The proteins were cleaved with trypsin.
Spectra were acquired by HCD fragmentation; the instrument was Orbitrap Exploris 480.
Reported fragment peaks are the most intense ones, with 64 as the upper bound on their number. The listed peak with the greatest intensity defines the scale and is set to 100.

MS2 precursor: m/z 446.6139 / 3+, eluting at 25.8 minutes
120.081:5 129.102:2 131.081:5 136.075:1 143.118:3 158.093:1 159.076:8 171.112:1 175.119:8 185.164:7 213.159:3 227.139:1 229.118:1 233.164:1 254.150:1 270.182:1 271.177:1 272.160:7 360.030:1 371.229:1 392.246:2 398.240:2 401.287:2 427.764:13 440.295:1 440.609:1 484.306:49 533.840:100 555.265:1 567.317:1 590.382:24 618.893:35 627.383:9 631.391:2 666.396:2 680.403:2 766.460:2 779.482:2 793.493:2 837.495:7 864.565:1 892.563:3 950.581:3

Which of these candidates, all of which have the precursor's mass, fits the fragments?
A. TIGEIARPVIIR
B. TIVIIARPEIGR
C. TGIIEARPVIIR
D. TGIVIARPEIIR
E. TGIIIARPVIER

Best fit: D

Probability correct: 0.99
Fragment assignments: 175.119 y1, 401.287 y3, 627.383 y5, 392.246 y6^2, 427.764 y7^2, 533.840 y9^2, 590.382 y10^2, 618.893 y11^2, 159.076 b2, 272.160 b3, 371.229 b4, 158.093 y1-17, 271.177 y2-17, 766.460 y6-17, 837.495 y7-17, 950.581 y8-17, 254.150 b3-18, 131.081 a2, 440.609 prec-18^3, 143.118 int(GI-28), 171.112 int(GI), 185.164 int(IV-28), 213.159 int(IV), 270.182 int(GIV), 440.295 int(VIAR)